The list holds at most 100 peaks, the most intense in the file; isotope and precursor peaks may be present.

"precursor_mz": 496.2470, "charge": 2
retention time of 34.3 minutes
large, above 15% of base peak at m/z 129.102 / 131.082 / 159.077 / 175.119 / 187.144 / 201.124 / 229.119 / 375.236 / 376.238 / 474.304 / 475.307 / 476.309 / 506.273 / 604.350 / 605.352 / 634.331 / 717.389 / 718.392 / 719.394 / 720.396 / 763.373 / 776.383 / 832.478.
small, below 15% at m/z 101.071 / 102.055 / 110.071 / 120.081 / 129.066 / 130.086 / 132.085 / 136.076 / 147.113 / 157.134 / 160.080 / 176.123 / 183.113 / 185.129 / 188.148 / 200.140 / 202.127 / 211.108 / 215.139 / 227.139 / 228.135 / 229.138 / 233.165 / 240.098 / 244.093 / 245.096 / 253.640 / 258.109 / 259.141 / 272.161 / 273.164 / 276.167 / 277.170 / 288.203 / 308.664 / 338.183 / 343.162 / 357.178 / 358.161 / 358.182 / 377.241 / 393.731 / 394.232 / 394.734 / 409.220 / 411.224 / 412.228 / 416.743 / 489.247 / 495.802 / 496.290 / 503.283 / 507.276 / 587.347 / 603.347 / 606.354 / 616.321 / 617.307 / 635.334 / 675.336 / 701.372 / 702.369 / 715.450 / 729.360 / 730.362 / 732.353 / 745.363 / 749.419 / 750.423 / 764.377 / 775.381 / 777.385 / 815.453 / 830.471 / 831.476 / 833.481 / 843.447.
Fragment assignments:
y1 +R 175.12
y2 +Y 338.18
y3 +A 409.22
y4 +P 506.27
y4 2+ 253.64
y5 +Q 634.33
y6 +E 763.37
b2 +DL 229.12
b3 +E 358.16
y4-NH3 489.25
y5-NH3 617.31
y6-H2O 745.36
b2-H2O 211.11
a2 201.12
Q immonium 101.07
E immonium 102.06
Y immonium 136.08
y1 13C 176.12
a2 13C 202.13
y4 13C 507.28
y5 13C 635.33
y6 13C 764.38
Plausible peptides:
- DLEQPAYR [near certain]
Modified residues: none | Mass error: +2.4 ppm | Bonds covered: 6 of 7 | Precursor neutral mass: 990.479 Da

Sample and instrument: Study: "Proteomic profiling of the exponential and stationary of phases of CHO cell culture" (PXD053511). The sample is from Cricetulus griseus. Experimental condition: strain: CHO-K1GS (non-antibody producing); material: cell pellet; medium: CD FortiCHO with 4 mM L-glutamine; treatment: cycloheximide before harvest; dose: 100 µg/ml for 5 min; time: 96 h (exponential phase). The sample was digested using trypsin. Spectra were recorded on Orbitrap Eclipse using HCD fragmentation.